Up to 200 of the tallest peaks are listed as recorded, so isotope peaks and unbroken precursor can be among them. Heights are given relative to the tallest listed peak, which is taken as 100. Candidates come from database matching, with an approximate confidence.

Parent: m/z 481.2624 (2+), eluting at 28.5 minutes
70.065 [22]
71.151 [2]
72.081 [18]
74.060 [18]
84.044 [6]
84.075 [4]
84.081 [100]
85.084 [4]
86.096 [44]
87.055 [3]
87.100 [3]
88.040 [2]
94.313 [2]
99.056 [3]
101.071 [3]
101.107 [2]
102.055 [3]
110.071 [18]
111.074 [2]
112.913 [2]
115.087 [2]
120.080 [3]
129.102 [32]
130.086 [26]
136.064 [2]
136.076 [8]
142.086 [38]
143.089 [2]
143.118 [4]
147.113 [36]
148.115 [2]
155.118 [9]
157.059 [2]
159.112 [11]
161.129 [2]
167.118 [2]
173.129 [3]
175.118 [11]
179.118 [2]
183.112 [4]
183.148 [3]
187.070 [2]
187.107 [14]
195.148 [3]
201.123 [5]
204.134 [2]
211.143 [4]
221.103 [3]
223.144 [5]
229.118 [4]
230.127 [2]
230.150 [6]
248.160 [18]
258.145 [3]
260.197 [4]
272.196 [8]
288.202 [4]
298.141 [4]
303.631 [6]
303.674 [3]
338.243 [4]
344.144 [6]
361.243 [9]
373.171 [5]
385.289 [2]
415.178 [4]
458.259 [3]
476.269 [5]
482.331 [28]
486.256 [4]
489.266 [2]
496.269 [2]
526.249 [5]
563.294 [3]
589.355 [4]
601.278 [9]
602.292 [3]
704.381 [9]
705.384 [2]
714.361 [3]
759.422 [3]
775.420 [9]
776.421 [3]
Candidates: {"KEVEDLTK": "60%", "EDKLDLTK": "40%"}
More than one sequence is compatible with the scan.
Observed mass: 960.510 Da
Fragment ions (first sequence):
immonium V: 72.081
immonium T: 74.060
immonium E-H2O: 84.044
immonium K-NH3: 84.081
immonium K-NH3 M+1: 85.084
immonium L/I: 86.096
immonium L/I M+1: 87.100
immonium D: 88.040
a1: 101.107
immonium E: 102.055
y1-H2O: 129.102
y1-NH3: 130.086
y1: 147.113
y1 M+1: 148.115
y4-NH3++: 230.127
a2: 230.150
y2: 248.160
b2: 258.145
int VED: 344.144
y3: 361.243
y4-H2O: 458.259
y4: 476.269
b4: 486.256
b5: 601.278
y6: 704.381
y6 M+1: 705.384
b6: 714.361

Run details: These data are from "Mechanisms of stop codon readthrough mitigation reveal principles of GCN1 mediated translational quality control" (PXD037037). Species in the dataset: Caenorhabditis elegans and Homo sapiens. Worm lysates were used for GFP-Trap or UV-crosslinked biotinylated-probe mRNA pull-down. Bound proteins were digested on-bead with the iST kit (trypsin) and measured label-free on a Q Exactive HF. Proteolysis was carried out with trypsin. Fragmentation: HCD; instrument: Q Exactive HF.